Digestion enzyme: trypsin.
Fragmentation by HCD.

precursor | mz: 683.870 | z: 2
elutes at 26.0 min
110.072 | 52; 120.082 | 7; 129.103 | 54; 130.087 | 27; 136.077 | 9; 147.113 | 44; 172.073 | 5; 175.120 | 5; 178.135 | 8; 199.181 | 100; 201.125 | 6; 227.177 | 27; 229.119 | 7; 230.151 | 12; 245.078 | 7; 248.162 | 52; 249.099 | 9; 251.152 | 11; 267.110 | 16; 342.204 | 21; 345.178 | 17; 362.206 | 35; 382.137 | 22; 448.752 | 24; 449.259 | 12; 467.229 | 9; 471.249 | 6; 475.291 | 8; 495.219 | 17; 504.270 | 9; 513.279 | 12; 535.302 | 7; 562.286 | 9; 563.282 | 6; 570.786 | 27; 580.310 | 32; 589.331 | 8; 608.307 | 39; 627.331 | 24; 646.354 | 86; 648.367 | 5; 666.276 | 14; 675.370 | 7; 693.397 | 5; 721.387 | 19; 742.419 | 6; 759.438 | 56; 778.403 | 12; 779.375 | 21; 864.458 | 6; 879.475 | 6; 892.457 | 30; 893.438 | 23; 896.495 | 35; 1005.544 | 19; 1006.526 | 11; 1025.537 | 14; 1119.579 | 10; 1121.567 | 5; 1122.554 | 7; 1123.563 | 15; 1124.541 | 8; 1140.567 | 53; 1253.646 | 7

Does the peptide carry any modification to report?
No modification to report.

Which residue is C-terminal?
Lysine, symbol K.

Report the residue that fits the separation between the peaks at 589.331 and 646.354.
The two peaks differ by 57.023; this matches glycine (G), residue mass 57.021.

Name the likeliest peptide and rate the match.
IIDEHLGNINTK
Estimated confidence: 99%

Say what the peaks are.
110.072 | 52 [immonium H]; 120.082 | 7 [?]; 129.103 | 54 [y1-H2O]; 130.087 | 27 [y1-NH3]; 136.077 | 9 [?]; 147.113 | 44 [y1]; 172.073 | 5 [GN internal]; 175.120 | 5 [?]; 178.135 | 8 [?]; 199.181 | 100 [a2]; 201.125 | 6 [ID-CO internal]; 227.177 | 27 [b2]; 229.119 | 7 [ID internal]; 230.151 | 12 [y2-H2O]; 245.078 | 7 [DE internal]; 248.162 | 52 [y2]; 249.099 | 9 [EH-H2O internal]; 251.152 | 11 [HL internal]; 267.110 | 16 [EH internal]; 342.204 | 21 [b3]; 345.178 | 17 [y3-NH3]; 362.206 | 35 [y3]; 382.137 | 22 [DEH internal]; 448.752 | 24 [y8 2+]; 449.259 | 12 [?]; 467.229 | 9 [?]; 471.249 | 6 [b4]; 475.291 | 8 [y4]; 495.219 | 17 [IDEH internal]; 504.270 | 9 [y9-H2O 2+]; 513.279 | 12 [y9 2+]; 535.302 | 7 [?]; 562.286 | 9 [?]; 563.282 | 6 [?]; 570.786 | 27 [y10 2+]; 580.310 | 32 [a5]; 589.331 | 8 [y5]; 608.307 | 39 [b5]; 627.331 | 24 [y11 2+]; 646.354 | 86 [y6]; 648.367 | 5 [?]; 666.276 | 14 [?]; 675.370 | 7 [prec-NH3 2+]; 693.397 | 5 [a6]; 721.387 | 19 [b6]; 742.419 | 6 [y7-NH3]; 759.438 | 56 [y7]; 778.403 | 12 [b7]; 779.375 | 21 [?]; 864.458 | 6 [a8]; 879.475 | 6 [y8-NH3]; 892.457 | 30 [b8]; 893.438 | 23 [?]; 896.495 | 35 [y8]; 1005.544 | 19 [b9]; 1006.526 | 11 [?]; 1025.537 | 14 [y9]; 1119.579 | 10 [b10]; 1121.567 | 5 [?]; 1122.554 | 7 [y10-H2O]; 1123.563 | 15 [?]; 1124.541 | 8 [?]; 1140.567 | 53 [y10]; 1253.646 | 7 [y11]

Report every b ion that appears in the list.
b2, b3, b4, b5, b6, b7, b8, b9 and b10.